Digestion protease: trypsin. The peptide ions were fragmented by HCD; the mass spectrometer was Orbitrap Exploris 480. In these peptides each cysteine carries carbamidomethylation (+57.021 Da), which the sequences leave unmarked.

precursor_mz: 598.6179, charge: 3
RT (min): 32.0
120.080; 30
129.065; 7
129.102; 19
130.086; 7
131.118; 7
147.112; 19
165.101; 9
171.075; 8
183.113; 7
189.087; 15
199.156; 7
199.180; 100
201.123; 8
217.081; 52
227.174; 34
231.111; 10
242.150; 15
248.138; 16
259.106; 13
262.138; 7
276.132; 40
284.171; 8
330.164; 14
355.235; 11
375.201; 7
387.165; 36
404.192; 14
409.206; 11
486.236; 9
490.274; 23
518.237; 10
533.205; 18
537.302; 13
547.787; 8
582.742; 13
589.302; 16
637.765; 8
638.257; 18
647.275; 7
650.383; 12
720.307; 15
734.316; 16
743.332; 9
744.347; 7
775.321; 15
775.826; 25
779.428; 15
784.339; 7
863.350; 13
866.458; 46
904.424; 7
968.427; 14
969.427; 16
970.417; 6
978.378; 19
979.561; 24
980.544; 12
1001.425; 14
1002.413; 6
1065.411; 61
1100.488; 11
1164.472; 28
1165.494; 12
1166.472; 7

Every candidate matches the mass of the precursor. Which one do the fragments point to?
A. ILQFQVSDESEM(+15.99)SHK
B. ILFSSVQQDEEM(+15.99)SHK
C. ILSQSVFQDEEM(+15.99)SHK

A: ILQFQVSDESEM(+15.99)SHK.

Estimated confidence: very strong, 99%
Ions assigned: a2 = 199.180, y9 = 1065.411, int(ES) = 217.081, int(QF) = 276.132, b2 = 227.174, F immonium = 120.080, y10 = 1164.472, y13-17^2+ = 775.826, y8 = 978.378, y1-18 = 129.102, y1 = 147.112, y11-17^2+ = 638.257, y9^2+ = 533.205, y6 = 734.316, int(QF-28) = 248.138, int(ES-28) = 189.087, y13-18^2+ = 775.321, int(LQ) = 242.150, y12^2+ = 720.307, int(QFQ) = 404.192, y7 = 863.350, y10^2+ = 582.742, y10-64 = 1100.488, b3 = 355.235, y4 = 518.237, y2 = 284.171, y11-18^2+ = 637.765, y1-17 = 130.086, int(FQV) = 375.201, y13^2+ = 784.339, y5 = 647.275